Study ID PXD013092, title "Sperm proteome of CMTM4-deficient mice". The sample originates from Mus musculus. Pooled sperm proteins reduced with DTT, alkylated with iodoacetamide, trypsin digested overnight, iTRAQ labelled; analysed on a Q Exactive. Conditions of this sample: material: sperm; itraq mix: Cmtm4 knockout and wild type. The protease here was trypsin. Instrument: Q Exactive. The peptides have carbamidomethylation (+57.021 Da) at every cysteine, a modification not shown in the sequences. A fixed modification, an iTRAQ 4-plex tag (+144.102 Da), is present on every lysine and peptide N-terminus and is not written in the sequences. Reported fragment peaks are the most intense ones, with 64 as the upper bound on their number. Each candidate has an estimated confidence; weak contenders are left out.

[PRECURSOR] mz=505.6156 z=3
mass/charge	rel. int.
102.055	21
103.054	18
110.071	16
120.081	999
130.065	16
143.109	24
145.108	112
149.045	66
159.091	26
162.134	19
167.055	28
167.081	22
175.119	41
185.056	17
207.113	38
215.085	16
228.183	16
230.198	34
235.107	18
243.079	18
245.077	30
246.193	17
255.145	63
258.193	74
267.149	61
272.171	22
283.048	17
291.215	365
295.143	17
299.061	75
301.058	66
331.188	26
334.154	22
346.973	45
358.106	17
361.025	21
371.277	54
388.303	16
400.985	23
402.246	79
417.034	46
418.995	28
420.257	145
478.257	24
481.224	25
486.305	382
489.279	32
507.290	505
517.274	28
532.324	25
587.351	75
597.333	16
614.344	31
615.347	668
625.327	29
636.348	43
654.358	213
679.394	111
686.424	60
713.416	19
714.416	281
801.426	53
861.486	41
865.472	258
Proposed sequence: LLDEVFFSEK
Posterior probability: 99%
Calculated mass: 1513.8272 Da
Error: -1.5 ppm
Bond coverage: 9 of 9
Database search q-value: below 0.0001
Protein match: Proteasome subunit alpha type-4 (Psma4, Q9R1P0)
Residues: 55-64
Organism: Mus musculus
Stretches of unproven order: none
Peak labels: [(120.081, "Imm-F"), (615.347, "b4"), (507.290, "y3"), (486.305, "b3"), (291.215, "y1"), (714.416, "b5"), (654.358, "y4"), (420.257, "y2"), (145.108, "cleaved tag"), (402.246, "y2-18"), (587.351, "a4"), (258.193, "b1"), (267.149, "internal FF-28"), (686.424, "a5"), (371.277, "b2"), (801.426, "y5"), (636.348, "y4-18"), (861.486, "b6"), (207.113, "internal FS-28"), (230.198, "a1"), (489.279, "y3-18"), (245.077, "internal DE"), (102.055, "Imm-E"), (235.107, "internal FS"), (295.143, "internal FF"), (597.333, "b4-18")]